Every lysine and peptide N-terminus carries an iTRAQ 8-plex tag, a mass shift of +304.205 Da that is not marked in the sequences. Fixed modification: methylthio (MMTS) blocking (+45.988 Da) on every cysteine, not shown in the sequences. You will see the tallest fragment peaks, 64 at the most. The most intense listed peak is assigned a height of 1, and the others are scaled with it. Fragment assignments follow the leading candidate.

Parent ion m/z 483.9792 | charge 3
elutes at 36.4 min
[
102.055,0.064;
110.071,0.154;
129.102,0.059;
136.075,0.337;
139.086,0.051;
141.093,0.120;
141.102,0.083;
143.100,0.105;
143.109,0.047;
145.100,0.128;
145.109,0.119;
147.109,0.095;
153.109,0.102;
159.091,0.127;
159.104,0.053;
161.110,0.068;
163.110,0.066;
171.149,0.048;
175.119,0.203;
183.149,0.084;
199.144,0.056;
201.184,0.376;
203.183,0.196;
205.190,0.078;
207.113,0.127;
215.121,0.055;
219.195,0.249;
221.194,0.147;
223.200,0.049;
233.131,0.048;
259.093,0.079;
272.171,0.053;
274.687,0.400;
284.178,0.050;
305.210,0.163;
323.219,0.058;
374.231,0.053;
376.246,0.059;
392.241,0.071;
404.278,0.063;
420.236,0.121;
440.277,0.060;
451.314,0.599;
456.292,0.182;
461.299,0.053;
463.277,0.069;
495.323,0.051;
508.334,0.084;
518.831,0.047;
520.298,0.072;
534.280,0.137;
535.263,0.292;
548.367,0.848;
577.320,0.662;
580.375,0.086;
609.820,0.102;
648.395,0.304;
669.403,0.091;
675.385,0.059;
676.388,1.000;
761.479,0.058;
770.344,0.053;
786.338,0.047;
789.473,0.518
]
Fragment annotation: y1 451.314, y2 548.367, y2++ 274.687, b1 392.241, b2 463.277, b3 520.298, b4 577.320, b5 676.388, b6 789.473, a5 648.395, a6 761.479, tag ion 305.210
Proposed peptide: SAGGVLLPK
Chance of being right: 0.99
Chemical formula: C52[13C]14H116N16[15N]2O17
Precursor mass error: -1.3 ppm
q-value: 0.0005
Precursor neutral mass: 1448.916 Da
Stretches of unproven order: none

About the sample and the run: Source species: Triticum aestivum. Recorded for this sample: strain: near-isogenic line pair qDSI.4B.1-8; material: flag leaf; time: 7 days after anthesis; fraction: 8. Protease: trypsin. Spectra from Q Exactive HF.